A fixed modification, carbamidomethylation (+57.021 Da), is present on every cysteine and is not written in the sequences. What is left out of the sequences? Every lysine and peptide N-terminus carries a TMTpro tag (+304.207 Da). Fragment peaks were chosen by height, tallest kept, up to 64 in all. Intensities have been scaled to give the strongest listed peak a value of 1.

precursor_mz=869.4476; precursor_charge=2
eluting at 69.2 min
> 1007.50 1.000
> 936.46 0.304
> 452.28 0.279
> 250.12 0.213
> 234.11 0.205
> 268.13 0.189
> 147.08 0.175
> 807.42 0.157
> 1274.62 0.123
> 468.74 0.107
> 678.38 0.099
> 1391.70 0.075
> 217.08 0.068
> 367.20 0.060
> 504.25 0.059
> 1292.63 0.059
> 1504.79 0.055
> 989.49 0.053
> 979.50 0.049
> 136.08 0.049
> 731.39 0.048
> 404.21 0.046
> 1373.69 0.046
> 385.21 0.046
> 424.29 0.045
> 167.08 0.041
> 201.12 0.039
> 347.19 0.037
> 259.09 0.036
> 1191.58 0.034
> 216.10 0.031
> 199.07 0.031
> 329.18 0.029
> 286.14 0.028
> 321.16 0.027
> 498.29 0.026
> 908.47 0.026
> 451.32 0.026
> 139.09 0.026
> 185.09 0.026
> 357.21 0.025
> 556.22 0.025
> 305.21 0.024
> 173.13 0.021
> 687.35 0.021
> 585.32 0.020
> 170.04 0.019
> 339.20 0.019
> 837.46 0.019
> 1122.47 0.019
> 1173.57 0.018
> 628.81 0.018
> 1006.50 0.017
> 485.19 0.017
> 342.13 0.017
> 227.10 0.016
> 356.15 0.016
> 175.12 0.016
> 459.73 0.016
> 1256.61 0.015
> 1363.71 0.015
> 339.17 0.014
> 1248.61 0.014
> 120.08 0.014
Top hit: FPEEEAPSTVLSQ
Confidence: 0.99
Chemical formula: C71[13C]7H121N15[15N]2O27 | Calculated mass: 1736.8793 Da | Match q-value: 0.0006 | Organism: Mus musculus | Measured neutral mass: 1736.881 Da | Order not fixed by the main ion series: P2-E3, P7-S8
Ions assigned: 1007.50: b6, 936.46: b5, 452.28: b1, 234.11: y2, 268.13: internal-PST-18, 147.08: y1, 807.42: b4, 1274.62: b9-18, 678.38: b3, 1391.70: b10, 217.08: y2-17, 1292.63: b9, 1504.79: b11, 989.49: b6-18, 979.50: a6, 731.39: y7, 1373.69: b10-18, 385.21: internal-PSTV, 424.29: a1, 167.08: internal-PS-18, 201.12: internal-TV, 347.19: y3, 259.09: internal-EE, 1191.58: b8, 216.10: y2-18, 329.18: y3-18, 286.14: internal-PST, 498.29: internal-PSTVL, 908.47: a5, 185.09: internal-PS, 556.22: internal-PEEEA, 305.21: tag ion, 173.13: internal-TV-28, 585.32: internal-PSTVLS, 1173.57: b8-18, 485.19: internal-PEEE, 227.10: internal-PE, 356.15: internal-PEE, 1363.71: a10, 120.08: imm(F)

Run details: The sample was prepared from Mus musculus. The sample: extract: streptavidin-enriched biotinylated proteins; fraction: fraction 1. Protease used: trypsin. Which fragmentation method? HCD.